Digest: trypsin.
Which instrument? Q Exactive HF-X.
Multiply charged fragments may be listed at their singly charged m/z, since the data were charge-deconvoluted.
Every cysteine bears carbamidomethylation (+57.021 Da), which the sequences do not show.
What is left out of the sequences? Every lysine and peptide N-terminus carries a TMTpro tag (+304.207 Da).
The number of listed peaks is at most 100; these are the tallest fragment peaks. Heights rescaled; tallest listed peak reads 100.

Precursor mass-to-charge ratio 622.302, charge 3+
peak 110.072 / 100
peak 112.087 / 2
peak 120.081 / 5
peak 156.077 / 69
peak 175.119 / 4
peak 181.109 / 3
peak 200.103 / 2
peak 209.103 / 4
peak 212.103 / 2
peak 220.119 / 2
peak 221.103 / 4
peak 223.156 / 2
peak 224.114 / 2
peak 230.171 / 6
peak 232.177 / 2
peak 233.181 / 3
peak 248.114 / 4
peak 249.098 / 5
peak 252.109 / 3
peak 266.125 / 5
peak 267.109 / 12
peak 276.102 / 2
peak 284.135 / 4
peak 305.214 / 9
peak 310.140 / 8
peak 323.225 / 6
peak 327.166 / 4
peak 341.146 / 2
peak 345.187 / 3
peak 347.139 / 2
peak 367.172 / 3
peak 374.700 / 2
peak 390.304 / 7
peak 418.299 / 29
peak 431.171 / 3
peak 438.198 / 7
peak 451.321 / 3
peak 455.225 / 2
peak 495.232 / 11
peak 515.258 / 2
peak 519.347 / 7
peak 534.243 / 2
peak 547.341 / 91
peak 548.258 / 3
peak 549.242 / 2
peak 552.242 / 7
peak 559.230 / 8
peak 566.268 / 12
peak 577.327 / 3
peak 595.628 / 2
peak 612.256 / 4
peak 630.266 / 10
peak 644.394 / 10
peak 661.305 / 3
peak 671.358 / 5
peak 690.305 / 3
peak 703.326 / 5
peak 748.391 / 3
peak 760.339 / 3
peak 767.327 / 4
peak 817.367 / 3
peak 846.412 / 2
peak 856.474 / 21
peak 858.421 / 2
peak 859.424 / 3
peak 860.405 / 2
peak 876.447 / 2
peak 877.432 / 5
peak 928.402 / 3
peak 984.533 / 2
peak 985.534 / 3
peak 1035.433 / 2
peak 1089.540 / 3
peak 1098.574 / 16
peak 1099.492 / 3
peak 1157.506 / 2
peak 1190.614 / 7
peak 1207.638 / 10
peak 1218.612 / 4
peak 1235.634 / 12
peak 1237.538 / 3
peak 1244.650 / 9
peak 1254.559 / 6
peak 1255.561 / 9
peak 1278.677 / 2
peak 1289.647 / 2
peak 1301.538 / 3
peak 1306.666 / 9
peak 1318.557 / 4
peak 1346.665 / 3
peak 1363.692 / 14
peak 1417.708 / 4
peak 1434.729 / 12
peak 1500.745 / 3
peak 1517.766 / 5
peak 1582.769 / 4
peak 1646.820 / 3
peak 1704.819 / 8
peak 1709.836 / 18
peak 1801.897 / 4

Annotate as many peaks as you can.
- 110.072: Imm-H
- 156.077: y(1)
- 181.109: internal-HA-CO
- 200.103: internal-AGA
- 209.103: internal-HA
- 224.114: internal-NH-CO
- 252.109: internal-NH
- 266.125: y(2)-H2O
- 267.109: y(2)-NH3
- 276.102: internal-M(ox)Q
- 284.135: y(2)
- 305.214: cleaved tag
- 310.140: internal-PPD
- 341.146: internal-PDQ
- 347.139: internal-AM(ox)Q
- 367.172: y(3)-CH4SO
- 390.304: a(1)
- 418.299: b(1)
- 431.171: y(3)
- 438.198: internal-PPDQ
- 495.232: y(5)-CH4SO
- 519.347: a(2)
- 547.341: b(2)
- 552.242: internal-PPDQN
- 559.230: y(5)
- 566.268: y(6)-CH4SO
- 630.266: y(6)
- 644.394: b(3)
- 703.326: y(7)-CH4SO
- 767.327: y(7)
- 817.367: y(8)-CH4SO
- 846.412: b(13)-H2O²⁺
- 856.474: b(5)
- 984.533: b(6)
- 1098.574: b(7)
- 1157.506: y(11)-CH4SO
- 1207.638: a(8)
- 1218.612: b(8)-NH3
- 1235.634: b(8)
- 1254.559: y(12)-CH4SO
- 1255.561: y(12)-CH4SO 13C
- 1278.677: a(9)
- 1289.647: b(9)-NH3
- 1301.538: y(12)-NH3
- 1306.666: b(9)
- 1318.557: y(12)
- 1346.665: b(10)-NH3
- 1363.692: b(10)
- 1417.708: b(11)-NH3
- 1434.729: b(11)
- 1517.766: b(12)-CH4SO
- 1709.836: b(13)

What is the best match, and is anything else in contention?
1. LEPPDQNHAGAM(ox)QH (0.99)